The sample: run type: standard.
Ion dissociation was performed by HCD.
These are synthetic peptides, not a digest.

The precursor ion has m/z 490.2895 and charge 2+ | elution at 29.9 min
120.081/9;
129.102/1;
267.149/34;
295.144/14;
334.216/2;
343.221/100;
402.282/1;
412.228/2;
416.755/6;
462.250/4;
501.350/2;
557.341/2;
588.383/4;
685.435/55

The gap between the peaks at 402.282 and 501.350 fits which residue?
They sit 99.068 apart, and that matches valine (V) (residue mass 99.068).

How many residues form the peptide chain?
It contains 8 residues.

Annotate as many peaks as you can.
402.282: y3
501.350: y4
588.383: y5
685.435: y6
343.221: y6++
416.755: y7++
295.144: b2
129.102: y1-H2O
334.216: y6-H2O++
267.149: a2
120.081: Imm-F

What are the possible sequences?
1) FFPSVVRK | confident, 99%

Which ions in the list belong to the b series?
b2.